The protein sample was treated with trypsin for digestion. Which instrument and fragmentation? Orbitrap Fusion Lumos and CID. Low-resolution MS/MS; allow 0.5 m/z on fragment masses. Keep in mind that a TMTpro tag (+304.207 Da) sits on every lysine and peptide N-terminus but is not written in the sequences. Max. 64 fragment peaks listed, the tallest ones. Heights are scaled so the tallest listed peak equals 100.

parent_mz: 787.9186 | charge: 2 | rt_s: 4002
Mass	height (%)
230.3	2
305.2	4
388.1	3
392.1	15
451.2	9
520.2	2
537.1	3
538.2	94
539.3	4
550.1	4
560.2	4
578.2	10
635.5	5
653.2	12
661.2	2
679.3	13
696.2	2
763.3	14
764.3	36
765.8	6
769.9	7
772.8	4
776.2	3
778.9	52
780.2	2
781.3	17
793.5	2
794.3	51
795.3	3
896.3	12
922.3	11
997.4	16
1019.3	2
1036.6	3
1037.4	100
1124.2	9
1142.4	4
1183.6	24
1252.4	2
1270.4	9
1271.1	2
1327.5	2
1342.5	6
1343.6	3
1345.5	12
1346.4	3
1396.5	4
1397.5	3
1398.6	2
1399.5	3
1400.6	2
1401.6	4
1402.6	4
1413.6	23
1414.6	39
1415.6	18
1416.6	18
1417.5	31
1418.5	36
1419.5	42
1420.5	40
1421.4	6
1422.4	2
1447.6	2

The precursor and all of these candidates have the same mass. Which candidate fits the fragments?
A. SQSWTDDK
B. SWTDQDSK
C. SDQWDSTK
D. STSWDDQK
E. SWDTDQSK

(B)

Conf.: 99%
Matched peaks:
b1+: 392.1
y1+: 451.2
y2-H2O+: 520.2
y2+: 538.2
y2+ M+1: 539.3
a2+: 550.1
b2-H2O+: 560.2
b2+: 578.2
y3+: 653.2
b3-H2O+: 661.2
b3+: 679.3
y4-H2O+: 763.3
y4-NH3+: 764.3
b4-H2O+: 776.2
parent-H2O++: 778.9
y4+: 781.3
b4+: 794.3
b4+ M+1: 795.3
y5+: 896.3
b5+: 922.3
y6+: 997.4
b6-H2O+: 1019.3
b6+: 1037.4
y7+: 1183.6